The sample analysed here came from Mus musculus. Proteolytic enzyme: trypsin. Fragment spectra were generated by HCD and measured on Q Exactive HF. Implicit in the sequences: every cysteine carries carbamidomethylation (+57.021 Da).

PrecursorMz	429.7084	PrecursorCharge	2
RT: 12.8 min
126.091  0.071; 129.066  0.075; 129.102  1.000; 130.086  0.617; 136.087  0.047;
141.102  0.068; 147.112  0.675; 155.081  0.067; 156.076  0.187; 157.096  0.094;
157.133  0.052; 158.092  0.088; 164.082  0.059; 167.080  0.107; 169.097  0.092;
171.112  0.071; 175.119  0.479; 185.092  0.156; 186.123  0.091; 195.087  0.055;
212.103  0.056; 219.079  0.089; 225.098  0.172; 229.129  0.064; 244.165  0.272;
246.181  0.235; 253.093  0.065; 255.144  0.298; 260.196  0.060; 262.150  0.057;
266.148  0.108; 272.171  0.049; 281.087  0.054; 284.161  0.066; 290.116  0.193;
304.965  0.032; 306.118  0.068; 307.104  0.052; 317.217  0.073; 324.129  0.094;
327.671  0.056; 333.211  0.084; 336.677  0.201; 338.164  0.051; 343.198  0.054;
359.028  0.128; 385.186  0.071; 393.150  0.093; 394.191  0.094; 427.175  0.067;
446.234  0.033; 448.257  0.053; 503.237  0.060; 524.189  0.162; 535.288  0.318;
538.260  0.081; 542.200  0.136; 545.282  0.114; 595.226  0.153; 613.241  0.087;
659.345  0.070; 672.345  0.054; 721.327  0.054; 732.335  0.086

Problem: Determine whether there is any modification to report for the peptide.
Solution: Yes. Modification entry: deamidation on N2.

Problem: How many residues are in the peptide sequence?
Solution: It has 8 residues.

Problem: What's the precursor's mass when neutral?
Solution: 857.402 Da, obtained as 2 × (m/z − 1.00728).

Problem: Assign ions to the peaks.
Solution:
147.112 → y1
246.181 → y2
317.217 → y3
448.257 → y4
535.288 → y5
672.345 → y6
336.677 → y6++
394.191 → y7++
324.129 → b3
542.200 → b5
613.241 → b6
129.102 → y1-H2O
130.086 → y1-NH3
327.671 → y6-H2O++
385.186 → y7-H2O++
306.118 → b3-H2O
307.104 → b3-NH3
393.150 → b4-H2O
524.189 → b5-H2O
595.226 → b6-H2O
290.116 → int(SMA)
427.175 → int(HSMA)

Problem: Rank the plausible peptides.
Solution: AN[+0.9840]HSMAVK
P(correct): 99%

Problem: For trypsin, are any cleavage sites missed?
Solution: None were missed.

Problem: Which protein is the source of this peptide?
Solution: Testis-expressed protein 30 (Tex30, Q3TUU5), residues 190 to 197.

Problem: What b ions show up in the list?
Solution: b3, b5 and b6.

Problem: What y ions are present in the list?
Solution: y1, y2, y3, y4, y5, y6 and y7.